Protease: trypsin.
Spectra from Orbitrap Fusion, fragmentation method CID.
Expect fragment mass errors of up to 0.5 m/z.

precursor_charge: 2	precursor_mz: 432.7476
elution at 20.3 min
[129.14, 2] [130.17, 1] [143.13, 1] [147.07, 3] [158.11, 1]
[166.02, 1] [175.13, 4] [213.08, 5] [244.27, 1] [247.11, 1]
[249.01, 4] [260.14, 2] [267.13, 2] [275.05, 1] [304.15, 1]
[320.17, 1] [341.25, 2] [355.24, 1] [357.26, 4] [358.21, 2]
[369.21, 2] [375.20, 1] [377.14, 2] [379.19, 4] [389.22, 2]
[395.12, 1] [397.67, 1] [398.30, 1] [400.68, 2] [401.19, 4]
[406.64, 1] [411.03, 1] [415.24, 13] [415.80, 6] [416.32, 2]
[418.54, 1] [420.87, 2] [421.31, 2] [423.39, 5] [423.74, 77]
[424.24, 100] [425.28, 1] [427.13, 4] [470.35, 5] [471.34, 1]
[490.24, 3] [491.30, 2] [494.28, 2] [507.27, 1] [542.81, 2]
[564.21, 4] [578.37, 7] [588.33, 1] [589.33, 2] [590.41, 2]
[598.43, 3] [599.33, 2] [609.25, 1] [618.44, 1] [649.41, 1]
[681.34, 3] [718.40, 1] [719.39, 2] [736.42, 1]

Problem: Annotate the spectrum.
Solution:
* 424.24 = precursor-H2O^2
* 470.35 = y4
* 357.26 = y3
* 249.01 = b2-H2O
* 598.43 = y5
* 490.24 = b4-H2O
* 147.07 = y1
* 267.13 = b2
* 471.34 = y4 M+1

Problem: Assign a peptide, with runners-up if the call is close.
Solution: EHQLPIK, 0.99

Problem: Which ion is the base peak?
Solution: The annotation at m/z 424.24 is precursor-H2O^2, which stands for the whole peptide after loss of water.

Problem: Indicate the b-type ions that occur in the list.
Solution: b2.

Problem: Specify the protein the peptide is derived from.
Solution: Acetolactate synthase (AB1Y20_005076, A0AB34J562), residues 501 to 507.